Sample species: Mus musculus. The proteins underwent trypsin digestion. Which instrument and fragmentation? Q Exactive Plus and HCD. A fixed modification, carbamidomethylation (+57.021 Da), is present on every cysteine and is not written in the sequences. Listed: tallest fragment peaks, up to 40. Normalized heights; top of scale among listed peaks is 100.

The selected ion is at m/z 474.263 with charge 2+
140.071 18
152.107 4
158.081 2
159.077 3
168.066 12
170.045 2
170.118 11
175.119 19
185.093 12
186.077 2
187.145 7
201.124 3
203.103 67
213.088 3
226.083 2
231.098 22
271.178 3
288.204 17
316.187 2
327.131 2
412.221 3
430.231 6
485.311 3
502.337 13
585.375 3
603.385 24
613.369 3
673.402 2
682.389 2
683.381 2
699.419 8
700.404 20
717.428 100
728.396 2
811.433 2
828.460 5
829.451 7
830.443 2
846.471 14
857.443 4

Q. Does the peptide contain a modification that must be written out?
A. Yes, modified as follows: hydroxyisobutyrylation on K5.

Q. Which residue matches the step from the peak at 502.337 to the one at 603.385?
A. gap=101.048; residue=threonine (T); residue mass=101.048

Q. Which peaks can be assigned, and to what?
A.
  717.428 y5
  203.103 a2
  603.385 y4
  231.098 b2
  700.404 y5-NH3
  175.119 y1
  288.204 y2
  846.471 y6
  502.337 y3
  699.419 y5-H2O
  829.451 y6-NH3
  430.231 int. NTK[hydroxyisobutyryl]
  828.460 y6-H2O
  585.375 y4-H2O
  485.311 y3-NH3
  412.221 int. NTK[hydroxyisobutyryl]-H2O
  213.088 b2-H2O
  271.178 y2-NH3
  316.187 int. TK[hydroxyisobutyryl]
  327.131 b3-H2O

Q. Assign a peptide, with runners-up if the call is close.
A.
#1 TENTK[hydroxyisobutyryl]LR | good, 90%